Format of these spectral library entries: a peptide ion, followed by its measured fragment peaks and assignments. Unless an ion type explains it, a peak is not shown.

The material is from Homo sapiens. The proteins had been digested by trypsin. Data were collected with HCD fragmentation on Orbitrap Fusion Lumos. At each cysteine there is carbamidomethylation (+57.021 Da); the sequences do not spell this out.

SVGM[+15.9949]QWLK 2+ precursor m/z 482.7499
101.071 2 imm(Q)
129.102 9 y1-H2O
130.086 5 y1-NH3
147.113 10 y1
159.092 1 imm(W)
159.113 100 a2
187.108 16 b2
205.064 2 internal-GM[+15.9949]
226.119 2 b3-H2O
244.129 3 b3
260.197 5 y2
333.123 6 internal-GM[+15.9949]Q
439.233 2 y7 2+
446.276 7 y3
519.203 5 internal-GM[+15.9949]QW
557.310 3 y4-NH3
574.335 5 y4
657.371 2 y5-CH4SO
714.393 37 y6-CH4SO
721.369 3 y5
778.391 57 y6
Assignment confidence: 0.99

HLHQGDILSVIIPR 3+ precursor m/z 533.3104
159.113 7 internal-SV-CO
173.128 2 internal-LS-CO
175.119 5 y1
185.165 2 internal-VI-CO
187.107 5 internal-SV
199.180 3 internal-IL-CO
201.123 4 internal-LS
213.159 2 internal-VI
223.155 2 a2
227.175 2 internal-IL
251.150 5 b2
255.145 10 y2-NH3
258.637 3 b4 2+
272.172 14 y2
282.181 2 internal-LSV-H2O
287.148 4 b5 2+
300.192 5 internal-LSV
336.149 3 b6-NH3 2+
344.662 66 b6 2+
368.230 2 y3-NH3
370.199 7 b3-H2O
385.256 19 y3
401.204 31 b7 2+
438.173 6 internal-HQGD
457.746 8 b8 2+
492.256 23 b9-H2O 2+
498.340 59 y4
501.261 8 b9 2+
516.269 2 b4
541.790 3 b10-H2O 2+
597.408 28 y5
666.430 3 y6-H2O
670.306 2 b6-H2O
684.440 100 y6
688.315 36 b6
779.511 2 y7-H2O
783.390 2 b7-H2O
797.524 24 y7
801.399 35 b7
886.485 1 a8
910.606 4 y8
914.483 7 b8
983.503 9 b9-H2O
1001.516 3 b9
1100.583 1 b10
Assignment confidence: 0.99

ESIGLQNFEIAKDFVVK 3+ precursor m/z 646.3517
173.128 24 y3 2+
189.087 24 a2
199.071 50 b2-H2O
217.082 27 b2
229.155 10 y2-NH3
246.181 41 y2
299.171 10 internal-GLQ
312.155 44 b3-H2O
369.177 100 b4-H2O
492.318 16 y4
598.344 13 y10 2+
607.343 12 y5
655.360 38 y11 2+
710.385 20 y12-H2O 2+
710.881 68 y12-NH3 2+
719.389 44 y12 2+
735.443 14 y6
775.932 22 y13 2+
804.442 63 y14 2+
860.984 10 y15 2+
919.561 17 y8
1048.602 30 y9
1309.710 16 y11
Assignment confidence: 0.99

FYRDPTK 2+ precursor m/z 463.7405
120.081 18 imm(F)
129.102 18 y1-H2O
130.086 16 y1-NH3
136.075 11 imm(Y)
147.113 27 y1
171.113 6 internal-PT-CO
199.108 6 internal-PT
213.087 4 internal-DP
230.150 5 y2-H2O
248.161 14 y2
283.144 8 a2
291.637 3 b4 2+
327.203 6 y3-H2O
345.214 51 y3
435.199 3 internal-YRD
467.241 6 b3
582.270 100 b4
616.345 5 y5
679.325 4 b5
752.376 10 a6
762.363 8 b6-H2O
779.409 8 y6
780.373 15 b6
Assignment confidence: 0.99

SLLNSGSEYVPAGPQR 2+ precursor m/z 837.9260
155.082 7 internal-GP
173.129 12 a2
175.119 7 y1
201.123 14 b2
202.082 3 internal-NS
226.119 4 internal-PQ
228.134 5 internal-LN
283.140 3 internal-GPQ
314.208 4 b3
315.167 2 internal-LNS
400.231 2 y3
428.251 2 b4
457.253 7 y4
528.289 3 y5
552.278 3 y10 2+
608.316 6 y6-NH3
625.343 100 y6
724.411 16 y7
887.474 20 y8
934.423 3 b9-NH3
1016.516 14 y9
1103.549 15 y10
1160.569 27 y11
1247.602 24 y12
1344.620 5 y13-NH3
1361.645 19 y13
1474.727 4 y14
Assignment confidence: 0.99

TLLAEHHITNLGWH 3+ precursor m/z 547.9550
156.077 45 y1
159.092 8 imm(W)
187.144 100 a2
197.129 7 b2-H2O
201.087 4 internal-AE
215.139 34 b2
338.146 4 internal-AEH
342.156 6 y2
399.178 8 y3
451.233 4 internal-LAEH
489.252 7 y8 2+
512.261 4 y4
557.781 10 y9 2+
613.298 5 y10-H2O 2+
626.304 4 y5
657.821 18 y11 2+
705.357 5 y12-H2O 2+
714.363 40 y12 2+
714.864 41 y12 2+ isotope
727.353 14 y6
840.435 11 y7
977.495 15 y8
Assignment confidence: 0.99